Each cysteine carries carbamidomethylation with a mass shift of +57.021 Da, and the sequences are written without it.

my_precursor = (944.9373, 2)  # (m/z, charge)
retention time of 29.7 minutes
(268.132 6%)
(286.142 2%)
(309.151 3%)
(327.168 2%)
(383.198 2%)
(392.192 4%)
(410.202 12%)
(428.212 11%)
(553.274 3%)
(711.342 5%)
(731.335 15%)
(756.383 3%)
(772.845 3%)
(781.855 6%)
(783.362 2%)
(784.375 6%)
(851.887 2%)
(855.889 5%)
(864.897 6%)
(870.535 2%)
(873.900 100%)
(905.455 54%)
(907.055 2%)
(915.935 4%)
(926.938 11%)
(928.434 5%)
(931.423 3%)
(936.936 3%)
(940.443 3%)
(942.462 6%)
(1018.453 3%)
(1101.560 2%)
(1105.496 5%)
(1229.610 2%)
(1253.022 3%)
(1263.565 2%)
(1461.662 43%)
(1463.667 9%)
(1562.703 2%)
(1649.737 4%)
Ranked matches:
1) AAPSTPTGTSSGYSASSGFR: 99%
Modifications: none
Molecular formula: C79H121N23O31
Theoretical neutral mass: 1887.8599 Da
Matched intensity: 66%
Cleavages seen: 10 of 19
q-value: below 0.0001
Observed mass: 1887.860 Da
Fragment annotation: 553.274 is y(5); 711.342 is y(7); 931.423 is y(9); 1018.453 is y(10); 1105.496 is y(11); 1263.565 is y(13); 1461.662 is y(15); 731.335 is y(15)^2; 1562.703 is y(16); 781.855 is y(16)^2; 1649.737 is y(17); 873.900 is y(18)^2; 327.168 is b(4); 428.212 is b(5); 784.375 is b(9); 772.845 is y(16)-18^2; 864.897 is y(18)-18^2; 309.151 is b(4)-18; 410.202 is b(5)-18; 940.443 is b(11)-18; 756.383 is a(9); 286.142 is internal PST

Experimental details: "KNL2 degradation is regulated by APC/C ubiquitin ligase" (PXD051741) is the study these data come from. The sample comes from Arabidopsis thaliana. Sample details: extract: IgG bead affinity purification, in-gel tryptic digest. Peptides were produced with trypsin as the protease. Source instrument: maXis.